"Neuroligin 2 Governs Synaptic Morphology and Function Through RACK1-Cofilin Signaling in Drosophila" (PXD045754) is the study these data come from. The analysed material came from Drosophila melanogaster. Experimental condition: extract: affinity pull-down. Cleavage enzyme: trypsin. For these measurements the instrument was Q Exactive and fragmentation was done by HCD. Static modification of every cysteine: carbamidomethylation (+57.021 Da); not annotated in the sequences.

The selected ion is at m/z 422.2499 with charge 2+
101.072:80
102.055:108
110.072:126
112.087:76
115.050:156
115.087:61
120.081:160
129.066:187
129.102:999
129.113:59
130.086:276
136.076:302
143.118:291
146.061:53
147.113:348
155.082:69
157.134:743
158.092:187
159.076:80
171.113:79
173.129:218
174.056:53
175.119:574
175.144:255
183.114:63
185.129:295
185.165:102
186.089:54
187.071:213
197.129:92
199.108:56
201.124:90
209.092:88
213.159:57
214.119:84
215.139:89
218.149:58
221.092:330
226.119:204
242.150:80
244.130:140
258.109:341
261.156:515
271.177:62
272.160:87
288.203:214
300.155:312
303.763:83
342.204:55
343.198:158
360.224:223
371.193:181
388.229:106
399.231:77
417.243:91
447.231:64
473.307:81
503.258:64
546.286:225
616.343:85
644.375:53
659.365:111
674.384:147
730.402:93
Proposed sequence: LAGEIVNK
Confidence in the match: 99%
Chemical formula: C37H66N10O12; Precursor mass error: -1.1 ppm; Intensity explained: 45%; Cleavages seen: 7 of 7; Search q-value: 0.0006; Neutral mass: 842.485 Da
Fragment annotation: {"y1-H2O+": 129.102, "a2+": 157.134, "y2+": 261.156, "y1+": 147.113, "AGE internal": 258.109, "GEI internal": 300.155, "b2+": 185.129, "y1-NH3+": 130.086, "y3+": 360.224, "b4+": 371.193, "y3-NH3+": 343.198, "y2-NH3+": 244.130, "imm E": 102.055, "y7+": 730.402, "y4+": 473.307, "b3+": 242.150, "EIV internal": 342.204}